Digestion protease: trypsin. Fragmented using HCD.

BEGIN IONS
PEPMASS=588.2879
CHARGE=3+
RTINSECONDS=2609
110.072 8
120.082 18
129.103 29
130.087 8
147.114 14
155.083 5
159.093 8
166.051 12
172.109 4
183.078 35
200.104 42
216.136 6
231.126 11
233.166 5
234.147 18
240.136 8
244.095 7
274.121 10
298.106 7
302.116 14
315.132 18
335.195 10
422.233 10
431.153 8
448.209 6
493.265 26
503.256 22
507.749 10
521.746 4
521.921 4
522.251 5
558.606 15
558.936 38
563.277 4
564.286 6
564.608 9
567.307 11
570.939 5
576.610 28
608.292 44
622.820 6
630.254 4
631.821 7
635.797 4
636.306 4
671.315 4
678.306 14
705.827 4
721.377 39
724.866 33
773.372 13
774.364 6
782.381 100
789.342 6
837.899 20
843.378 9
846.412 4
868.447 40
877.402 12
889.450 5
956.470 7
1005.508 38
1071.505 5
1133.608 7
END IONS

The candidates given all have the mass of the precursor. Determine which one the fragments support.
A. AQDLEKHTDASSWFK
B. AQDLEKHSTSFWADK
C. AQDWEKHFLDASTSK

It is C, AQDWEKHFLDASTSK. Number of matched b and y ions: 6 for A, 6 for B and 22 for C.

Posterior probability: 99%
Labelled peaks:
| m/z | ion |
|---|---|
| 147.114 | y1 +K |
| 234.147 | y2 +S |
| 335.195 | y3 +T |
| 493.265 | y5 +AS |
| 608.292 | y6 +D |
| 721.377 | y7 +L |
| 868.447 | y8 +F |
| 1005.508 | y9 +H |
| 503.256 | y9²⁺ |
| 1133.608 | y10 +K |
| 567.307 | y10²⁺ |
| 631.821 | y11²⁺ +E |
| 724.866 | y12²⁺ +W |
| 782.381 | y13²⁺ +D |
| 521.921 | y13³⁺ |
| 846.412 | y14²⁺ +Q |
| 564.608 | y14³⁺ |
| 200.104 | b2 +AQ |
| 315.132 | b3 +D |
| 630.254 | b5 +WE |
| 448.209 | b7²⁺ +KH |
| 521.746 | b8²⁺ +F |
| 635.797 | b10²⁺ +LD |
| 671.315 | b11²⁺ +A |
| 129.103 | y1-H2O |
| 130.087 | y1-NH3 |
| 216.136 | y2-H2O |
| 622.820 | y11-H2O²⁺ |
| 773.372 | y13-H2O²⁺ |
| 837.899 | y14-NH3²⁺ |
| 183.078 | b2-NH3 |
| 298.106 | b3-NH3 |
| 877.402 | b7-H2O |
| 705.827 | b12-H2O²⁺ |
| 172.109 | a2 |
| 244.095 | internal QD |
| 274.121 | internal DW-CO |
| 302.116 | internal DW |
| 110.072 | imm(H) |
| 120.082 | imm(F) |
| 522.251 | y13³⁺ isotope |